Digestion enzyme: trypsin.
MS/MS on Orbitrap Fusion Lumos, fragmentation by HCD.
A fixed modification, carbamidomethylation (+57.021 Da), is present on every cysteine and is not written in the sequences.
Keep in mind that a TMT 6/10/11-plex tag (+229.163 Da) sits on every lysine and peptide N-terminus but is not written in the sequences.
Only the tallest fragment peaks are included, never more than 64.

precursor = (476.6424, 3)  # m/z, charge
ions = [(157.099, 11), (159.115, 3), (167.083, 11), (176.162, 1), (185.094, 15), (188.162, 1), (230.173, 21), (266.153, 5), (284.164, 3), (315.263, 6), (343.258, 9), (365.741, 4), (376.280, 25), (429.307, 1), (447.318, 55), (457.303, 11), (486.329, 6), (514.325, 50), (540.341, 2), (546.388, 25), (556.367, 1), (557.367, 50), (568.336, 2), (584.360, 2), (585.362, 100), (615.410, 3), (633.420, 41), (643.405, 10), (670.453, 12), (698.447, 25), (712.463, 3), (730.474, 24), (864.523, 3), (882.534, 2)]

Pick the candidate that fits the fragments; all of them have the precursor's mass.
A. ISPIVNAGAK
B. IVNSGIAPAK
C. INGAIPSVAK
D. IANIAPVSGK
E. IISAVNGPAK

Choice C (INGAIPSVAK). Matching b and y ions: 3 for A, 6 for B, 12 for C, 3 for D and 3 for E.

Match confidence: 0.99
Assigned peaks: y_1 at 376.280, y_2 at 447.318, y_3 at 546.388, y_4 at 633.420, y_5 at 730.474, y_5^2 at 365.741, b_1 at 343.258, b_2 at 457.303, b_3 at 514.325, b_4 at 585.362, b_5 at 698.447, b_7 at 882.534, y_4-H2O at 615.410, y_5-H2O at 712.463, b_4-NH3 at 568.336, b_7-H2O at 864.523, a_1 at 315.263, a_2 at 429.307, a_3 at 486.329, a_4 at 557.367, a_5 at 670.453, internal-PS-CO at 157.099, internal-PS-H2O at 167.083, internal-PS at 185.094, internal-PSV-H2O at 266.153, internal-PSV at 284.164, cleaved tag at 230.173